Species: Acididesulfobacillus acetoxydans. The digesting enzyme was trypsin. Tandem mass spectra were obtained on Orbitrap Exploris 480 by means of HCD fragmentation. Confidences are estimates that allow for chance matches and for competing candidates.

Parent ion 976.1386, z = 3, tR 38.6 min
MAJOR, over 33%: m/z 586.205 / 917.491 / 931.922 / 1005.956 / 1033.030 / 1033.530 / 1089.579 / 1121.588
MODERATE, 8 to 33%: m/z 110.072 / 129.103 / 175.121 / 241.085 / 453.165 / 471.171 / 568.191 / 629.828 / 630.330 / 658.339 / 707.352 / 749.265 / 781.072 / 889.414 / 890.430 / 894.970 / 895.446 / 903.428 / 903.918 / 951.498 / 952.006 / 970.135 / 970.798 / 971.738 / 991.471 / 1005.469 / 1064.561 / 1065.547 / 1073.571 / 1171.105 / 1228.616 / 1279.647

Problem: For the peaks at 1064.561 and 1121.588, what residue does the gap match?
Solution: With a residue mass of 57.021, glycine (G) matches the gap of 57.027.

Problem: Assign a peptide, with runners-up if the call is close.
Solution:
- [Gln->pyro-Glu]-QEETDYLYLRGPYGHGFPLEQFAGR: 99%

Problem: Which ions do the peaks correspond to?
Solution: y8 917.491 | y18(2+) M+1 1033.530 | y18(2+) 1033.030 | y19(2+) 1089.579 | b16(2+) 931.922 | y10 1121.588 | b5 586.205 | y17(2+) M+1 952.006 | b5-18 568.191 | p-18(3+) 970.135 | y17(2+) 951.498 | b6 749.265 | y20(2+) 1171.105 | Imm-H 110.072 | b17(2+) 1005.469 | b4-18 453.165 | y9 1064.561 | y6 707.352 | y12(2+) 658.339 | y16(2+) 894.970 | b4 471.171 | b15(2+) 903.428 | y11(2+) M+1 630.330 | y21(2+) 1228.616 | y1 175.121 | y11(2+) 629.828 | b2 241.085

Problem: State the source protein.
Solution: Cytochrome-c3 hydrogenase, gamma subunit (DEACI_4026, A0A8S0VYM7), residues 79 to 103.

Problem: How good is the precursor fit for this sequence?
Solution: The deviation from the calculated m/z of 976.1313 is +7.4 ppm.

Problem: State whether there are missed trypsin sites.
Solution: Yes; the enzyme missed 1, after R10.

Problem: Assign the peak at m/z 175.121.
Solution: m/z 175.121 corresponds to y1, i.e. the last residue (R), charge 1+.